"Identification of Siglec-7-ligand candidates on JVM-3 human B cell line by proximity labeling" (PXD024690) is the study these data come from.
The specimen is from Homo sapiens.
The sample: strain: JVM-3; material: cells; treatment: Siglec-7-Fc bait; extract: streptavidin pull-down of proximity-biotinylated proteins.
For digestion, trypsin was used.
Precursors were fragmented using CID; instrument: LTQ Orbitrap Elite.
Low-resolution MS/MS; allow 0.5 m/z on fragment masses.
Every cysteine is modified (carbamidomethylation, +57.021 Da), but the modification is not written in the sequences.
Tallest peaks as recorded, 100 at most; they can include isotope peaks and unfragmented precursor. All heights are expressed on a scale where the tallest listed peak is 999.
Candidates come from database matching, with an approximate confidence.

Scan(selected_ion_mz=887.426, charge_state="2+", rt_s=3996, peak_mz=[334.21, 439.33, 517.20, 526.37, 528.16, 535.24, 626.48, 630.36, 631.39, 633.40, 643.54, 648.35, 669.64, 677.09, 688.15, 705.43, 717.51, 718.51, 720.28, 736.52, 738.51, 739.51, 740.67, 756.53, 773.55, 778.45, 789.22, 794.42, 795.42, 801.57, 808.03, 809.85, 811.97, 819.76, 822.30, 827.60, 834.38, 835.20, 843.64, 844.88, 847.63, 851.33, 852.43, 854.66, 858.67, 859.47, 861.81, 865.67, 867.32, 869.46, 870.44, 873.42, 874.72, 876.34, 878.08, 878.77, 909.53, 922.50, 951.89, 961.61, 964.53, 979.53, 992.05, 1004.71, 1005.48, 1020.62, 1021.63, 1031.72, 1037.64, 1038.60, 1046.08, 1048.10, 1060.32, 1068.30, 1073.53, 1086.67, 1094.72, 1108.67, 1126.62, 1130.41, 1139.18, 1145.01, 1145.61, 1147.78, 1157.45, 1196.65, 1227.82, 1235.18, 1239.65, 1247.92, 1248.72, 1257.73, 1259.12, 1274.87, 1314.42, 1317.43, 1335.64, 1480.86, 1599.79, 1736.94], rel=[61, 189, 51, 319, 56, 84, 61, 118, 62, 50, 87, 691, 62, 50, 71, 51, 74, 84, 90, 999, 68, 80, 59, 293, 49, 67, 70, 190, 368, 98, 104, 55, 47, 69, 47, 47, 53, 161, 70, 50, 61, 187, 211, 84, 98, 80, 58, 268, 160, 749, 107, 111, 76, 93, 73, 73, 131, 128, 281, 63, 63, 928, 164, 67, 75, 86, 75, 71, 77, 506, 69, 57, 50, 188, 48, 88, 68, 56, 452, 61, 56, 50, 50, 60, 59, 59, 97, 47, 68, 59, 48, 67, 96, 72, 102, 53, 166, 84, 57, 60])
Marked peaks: 439.33 = y3 | 526.37 = y4 | 736.52 = y6 | 865.67 = y7 | 922.50 = y8 | 979.53 = y9 | 1126.62 = y10 | 1239.65 = y11 | 794.42 = y14(2+) | 334.21 = b3 | 535.24 = b5 | 648.35 = b6 | 795.42 = b7 | 852.43 = b8 | 909.53 = b9 | 1038.60 = b10 | 1335.64 = b13 | 1599.79 = b15 | 718.51 = y6-18 | 961.61 = y9-18 | 1108.67 = y10-18 | 517.20 = b5-18 | 630.36 = b6-18 | 778.45 = b7-17 | 834.38 = b8-18
ID: (fo)-SAFSNLFGGEPLSYTR (moderate); else S(fo)AFSNLFGGEPLSYTR (very weak)